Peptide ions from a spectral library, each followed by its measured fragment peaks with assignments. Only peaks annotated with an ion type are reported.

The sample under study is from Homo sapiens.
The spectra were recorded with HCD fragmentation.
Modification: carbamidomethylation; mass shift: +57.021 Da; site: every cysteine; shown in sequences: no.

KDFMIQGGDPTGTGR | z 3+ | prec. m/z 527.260
120.082 : 4 "imm(F)" | 158.093 : 5 "y(1)-NH3" | 171.113 : 8 "internal PT-CO" | 175.119 : 7 "y(1)" | 199.109 : 5 "internal PT" | 226.120 : 4 "b(2)-H2O" | 230.078 : 6 "internal GGD" | 232.142 : 4 "y(2)" | 237.128 : 3 "y(5)-H2O++" | 242.151 : 6 "internal IQ" |
244.130 : 16 "b(2)" | 263.103 : 5 "internal DF" | 279.118 : 5 "internal FM" | 285.655 : 5 "y(6)-H2O++" | 294.660 : 61 "y(6)++" | 318.167 : 3 "b(5)++" | 333.188 : 4 "y(3)" | 358.135 : 9 "internal QGGD" | 373.189 : 7 "b(3)-H2O" | 390.211 : 41 "y(4)" |
392.199 : 4 "internal FMI" | 394.144 : 7 "internal DFM" | 464.218 : 6 "y(10)-H2O++" | 473.250 : 5 "y(5)-H2O" | 474.232 : 4 "y(5)-NH3" | 491.259 : 48 "y(5)" | 504.229 : 3 "b(4)-H2O" | 507.228 : 3 "internal DFMI" | 522.240 : 29 "b(4)" | 570.301 : 27 "y(6)-H2O" |
588.312 : 100 "y(6)" | 607.328 : 10 "a(5)" | 617.314 : 3 "b(5)-H2O" | 635.325 : 37 "b(5)" | 703.339 : 5 "y(7)" | 760.355 : 4 "y(8)" | 763.386 : 6 "b(6)" | 799.367 : 6 "y(9)-H2O" | 817.382 : 24 "y(9)" | 975.425 : 4 "b(9)-NH3" |
992.453 : 22 "b(9)"
How sure: 0.99

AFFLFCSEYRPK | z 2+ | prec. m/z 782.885
120.081 : 96 "imm(F)" | 129.102 : 7 "y(1)-H2O" | 133.043 : 4 "imm(C(cam))" | 136.076 : 16 "imm(Y)" | 147.113 : 3 "y(1)" | 191.118 : 35 "a(2)" | 219.112 : 57 "b(2)" | 233.164 : 20 "internal FL-CO" | 244.165 : 8 "y(2)" | 261.159 : 15 "internal FL" |
267.148 : 3 "internal FF-CO" | 295.143 : 6 "internal FF" | 308.106 : 4 "internal FC" | 366.180 : 53 "b(3)" | 400.266 : 6 "y(3)" | 408.227 : 6 "internal FFL" | 451.269 : 6 "a(4)" | 470.220 : 4 "y(7)++" | 479.264 : 10 "b(4)" | 543.754 : 9 "y(8)++" |
563.329 : 20 "y(4)" | 600.297 : 6 "y(9)++" | 673.831 : 8 "y(10)++" | 692.371 : 9 "y(5)" | 761.391 : 3 "y(6)-H2O" | 779.403 : 32 "y(6)" | 921.422 : 3 "y(7)-H2O" | 922.405 : 4 "y(7)-NH3" | 939.433 : 71 "y(7)" | 1068.490 : 3 "y(8)-H2O" |
1069.475 : 6 "y(8)-NH3" | 1086.501 : 100 "y(8)" | 1182.560 : 3 "y(9)-NH3" | 1199.585 : 39 "y(9)" | 1321.601 : 4 "b(10)" | 1346.653 : 17 "y(10)"
How sure: 0.99

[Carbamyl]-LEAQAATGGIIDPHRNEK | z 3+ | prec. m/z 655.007
101.071 : 5 "imm(Q)" | 102.055 : 5 "imm(E)" | 129.102 : 89 "a(1)" | 147.113 : 5 "y(1)" | 157.097 : 81 "b(1)" | 173.092 : 5 "internal AT" | 200.103 : 22 "internal AQ" | 271.141 : 11 "internal AQA" | 286.140 : 81 "b(2)" | 311.135 : 14 "internal EAQ-H2O" |
329.146 : 11 "internal EAQ" | 329.183 : 5 "a(3)" | 357.177 : 34 "b(3)" | 390.199 : 6 "y(3)" | 390.710 : 23 "y(6)++" | 485.237 : 8 "b(4)" | 546.301 : 7 "y(4)" | 556.275 : 12 "b(5)" | 589.816 : 7 "y(10)++" | 618.329 : 27 "y(11)++" |
660.347 : 7 "y(12)-NH3++" | 668.853 : 39 "y(12)++" | 695.369 : 8 "y(13)-H2O++" | 704.372 : 73 "y(13)++" | 730.885 : 6 "y(14)-H2O++" | 739.891 : 90 "y(14)++" | 780.413 : 100 "y(6)" | 794.917 : 10 "y(15)-H2O++" | 795.408 : 38 "y(15)-NH3++" | 803.920 : 36 "y(15)++" |
830.433 : 4 "y(16)-H2O++" | 830.931 : 9 "y(16)-NH3++" | 839.439 : 73 "y(16)++" | 894.955 : 14 "y(17)-H2O++" | 895.445 : 28 "y(7)" | 903.962 : 38 "y(17)++" | 1008.526 : 15 "y(8)" | 1235.653 : 12 "y(11)" | 1336.696 : 6 "y(12)"
How sure: 0.99